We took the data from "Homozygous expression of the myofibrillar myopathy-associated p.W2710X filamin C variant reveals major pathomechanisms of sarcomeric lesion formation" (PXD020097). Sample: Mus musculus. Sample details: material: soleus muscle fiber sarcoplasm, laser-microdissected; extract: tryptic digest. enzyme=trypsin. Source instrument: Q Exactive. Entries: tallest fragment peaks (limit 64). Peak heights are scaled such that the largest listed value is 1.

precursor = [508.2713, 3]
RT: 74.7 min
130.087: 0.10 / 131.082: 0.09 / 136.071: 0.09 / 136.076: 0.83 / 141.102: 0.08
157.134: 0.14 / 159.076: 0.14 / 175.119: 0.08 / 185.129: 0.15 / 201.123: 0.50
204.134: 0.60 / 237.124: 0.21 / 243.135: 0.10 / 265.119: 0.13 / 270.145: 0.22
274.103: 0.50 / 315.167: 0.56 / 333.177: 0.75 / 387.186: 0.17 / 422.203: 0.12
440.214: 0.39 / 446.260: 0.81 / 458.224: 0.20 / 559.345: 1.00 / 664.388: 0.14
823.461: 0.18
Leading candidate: LASADIETYLLEK(cam)
Confidence in the match: low
Could also be: LASADIETYLLE(cam)K (very low)
Measured neutral mass: 1521.792 Da
Matched peaks, taking the likeliest candidate:
  204.134 y1
  333.177 y2
  446.260 y3
  559.345 y4
  823.461 y6
  185.129 b2
  458.224 b5
  315.167 y2-H2O
  440.214 b5-H2O
  157.134 a2
  131.082 int. AS-CO
  159.076 int. AS
  237.124 int. TY-CO
  243.135 int. IE
  265.119 int. TY
  274.103 int. SAD
  387.186 int. SADI
  136.076 imm Y